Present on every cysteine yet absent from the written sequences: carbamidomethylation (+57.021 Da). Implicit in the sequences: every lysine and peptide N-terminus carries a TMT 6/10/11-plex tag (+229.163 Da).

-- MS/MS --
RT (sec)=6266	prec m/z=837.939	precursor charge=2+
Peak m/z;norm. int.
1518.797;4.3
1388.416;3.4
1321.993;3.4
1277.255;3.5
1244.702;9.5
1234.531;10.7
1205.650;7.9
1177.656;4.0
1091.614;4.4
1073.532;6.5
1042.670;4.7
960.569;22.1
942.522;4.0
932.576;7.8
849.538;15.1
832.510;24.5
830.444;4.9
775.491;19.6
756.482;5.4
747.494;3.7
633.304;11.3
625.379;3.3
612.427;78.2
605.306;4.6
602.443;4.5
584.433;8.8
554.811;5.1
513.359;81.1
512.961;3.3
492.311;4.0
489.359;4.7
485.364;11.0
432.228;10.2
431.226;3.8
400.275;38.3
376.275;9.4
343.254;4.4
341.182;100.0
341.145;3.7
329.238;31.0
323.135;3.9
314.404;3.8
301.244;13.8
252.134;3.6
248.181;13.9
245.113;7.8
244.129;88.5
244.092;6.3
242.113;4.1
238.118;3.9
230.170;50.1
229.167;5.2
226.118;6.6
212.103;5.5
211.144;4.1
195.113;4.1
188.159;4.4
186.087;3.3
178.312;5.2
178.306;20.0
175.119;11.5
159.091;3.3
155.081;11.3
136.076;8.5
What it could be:
1) VALVYGQMNEPPGA	firm, 99%
PTMs: only the fixed ones; Molecular formula: C72[13C]4H120N17[15N]O22S; Intensity explained: 73%; Neutral mass: 1673.863 Da; Specificity: one end was not made by the enzyme; Residues whose order the peaks leave open: P12-A14
Peaks accounted for: 136.076 immonium Y, 155.081 int PG, 186.087 int GQ, 195.113 int PP, 226.118 y3-H2O, 230.170 intact tag, 244.092 int NE, 244.129 y3, 252.134 int PPG, 301.244 a1, 323.135 int NEP-H2O, 329.238 b1, 341.145 int NEP, 341.182 y4, 400.275 b2, 485.364 a3, 513.359 b3, 584.433 a4, 612.427 b4, 747.494 a5, 775.491 b5, 832.510 b6, 932.576 a7, 960.569 b7, 1091.614 b8, 1177.656 a9, 1205.650 b9

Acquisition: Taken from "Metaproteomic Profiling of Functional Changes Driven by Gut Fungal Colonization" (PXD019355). This sample is of Mus musculus origin. Experimental condition: material: jejunal tissue. The peptides result from digestion with trypsin. Acquisition details: instrument Orbitrap Fusion Lumos, fragmentation HCD.